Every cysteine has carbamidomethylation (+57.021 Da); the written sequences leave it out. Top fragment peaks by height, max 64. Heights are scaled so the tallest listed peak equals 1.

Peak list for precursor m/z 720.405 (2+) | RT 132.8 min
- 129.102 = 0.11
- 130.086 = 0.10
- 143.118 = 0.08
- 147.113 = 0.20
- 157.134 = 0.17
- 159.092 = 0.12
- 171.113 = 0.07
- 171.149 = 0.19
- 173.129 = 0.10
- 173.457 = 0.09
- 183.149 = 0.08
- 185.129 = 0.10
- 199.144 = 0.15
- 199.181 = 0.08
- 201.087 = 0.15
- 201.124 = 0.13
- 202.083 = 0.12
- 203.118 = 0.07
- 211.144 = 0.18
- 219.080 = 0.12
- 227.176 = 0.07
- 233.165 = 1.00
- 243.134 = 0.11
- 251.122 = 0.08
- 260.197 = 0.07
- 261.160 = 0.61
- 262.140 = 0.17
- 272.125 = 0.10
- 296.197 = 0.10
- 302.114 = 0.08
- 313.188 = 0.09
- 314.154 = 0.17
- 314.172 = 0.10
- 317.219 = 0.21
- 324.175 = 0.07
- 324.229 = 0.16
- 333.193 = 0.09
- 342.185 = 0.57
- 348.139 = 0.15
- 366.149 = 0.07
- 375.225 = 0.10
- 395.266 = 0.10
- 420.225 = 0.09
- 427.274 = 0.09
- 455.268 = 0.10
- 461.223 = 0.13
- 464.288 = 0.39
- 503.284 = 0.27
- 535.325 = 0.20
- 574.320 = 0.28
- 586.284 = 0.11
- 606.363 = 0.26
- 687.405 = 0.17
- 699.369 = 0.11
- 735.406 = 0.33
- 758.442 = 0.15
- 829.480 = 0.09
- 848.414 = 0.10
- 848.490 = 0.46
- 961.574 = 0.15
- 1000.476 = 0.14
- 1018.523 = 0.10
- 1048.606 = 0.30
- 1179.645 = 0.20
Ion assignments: {"129.102": "y1-18", "130.086": "y1-17", "143.118": "GL-28 internal", "147.113": "y1", "171.113": "GL internal", "173.129": "SI-28 internal", "199.181": "II-28 internal", "201.087": "EA internal", "201.124": "SI internal", "219.080": "MS internal", "227.176": "II internal", "233.165": "a2", "243.134": "IE internal", "260.197": "y2", "261.160": "b2", "272.125": "EAA internal", "314.172": "IEA internal", "317.219": "y3", "348.139": "FMS-18 internal", "366.149": "FMS internal", "461.223": "b4-18", "464.288": "y4", "535.325": "y5", "606.363": "y6", "735.406": "y7", "848.490": "y8", "961.574": "y9", "1048.606": "y10", "1179.645": "y11"}
Peptide candidates:
- LFMSIIEAAFGLK	99%
Mods: none | Theoretical neutral mass: 1438.7894 Da | Share of listed intensity explained: 56% | From protein: Alanine:cation symporter family protein (DNF10_10105, A0A323U7V2) | Location: 243-255 | Organism: Fusobacterium nucleatum | Precursor neutral mass: 1438.795 Da | Order not fixed by the main ion series: L1-F2
Likely also present: AIGSQEIWDMAEAALAGALDK (3+), giving b2 185.129, y2 262.140, y3 375.225, y5 503.284, y6 574.320, b6 586.284, y7 687.405, b7 699.369, y8 758.442, y9 829.480, b9 1000.476

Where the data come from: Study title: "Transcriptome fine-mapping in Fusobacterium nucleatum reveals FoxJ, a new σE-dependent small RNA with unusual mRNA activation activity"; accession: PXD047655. The material is from Fusobacterium nucleatum subsp. nucleatum ATCC 23726. Experimental condition: strain: ATCC 23726; material: cells; genome: NZ_CP028109.1. Proteolysis: trypsin. Instrument: Orbitrap Fusion, HCD.